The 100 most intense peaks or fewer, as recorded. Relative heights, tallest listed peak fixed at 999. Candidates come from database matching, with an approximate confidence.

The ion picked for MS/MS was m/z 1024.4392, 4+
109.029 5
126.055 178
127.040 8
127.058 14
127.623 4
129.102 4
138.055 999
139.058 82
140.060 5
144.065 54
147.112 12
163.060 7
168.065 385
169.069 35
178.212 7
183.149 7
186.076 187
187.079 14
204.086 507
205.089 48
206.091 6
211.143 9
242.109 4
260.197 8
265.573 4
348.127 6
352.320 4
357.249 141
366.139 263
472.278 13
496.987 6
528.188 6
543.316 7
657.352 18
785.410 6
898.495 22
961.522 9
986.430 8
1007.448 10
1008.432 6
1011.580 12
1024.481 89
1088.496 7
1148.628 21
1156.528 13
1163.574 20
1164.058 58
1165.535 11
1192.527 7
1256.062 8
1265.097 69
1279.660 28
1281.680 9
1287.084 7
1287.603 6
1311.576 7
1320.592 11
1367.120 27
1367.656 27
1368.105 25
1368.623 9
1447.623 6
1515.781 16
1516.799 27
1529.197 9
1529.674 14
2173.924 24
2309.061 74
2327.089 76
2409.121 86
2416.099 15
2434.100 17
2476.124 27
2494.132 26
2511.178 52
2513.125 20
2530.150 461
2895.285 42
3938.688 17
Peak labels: no ion series assigned
Top hit: unknown
Precursor neutral mass: 4093.728 Da

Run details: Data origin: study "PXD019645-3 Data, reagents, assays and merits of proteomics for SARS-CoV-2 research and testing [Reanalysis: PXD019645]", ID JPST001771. Recorded for this sample: material: cells. The proteins were cleaved with trypsin. Source instrument: Orbitrap Fusion Lumos.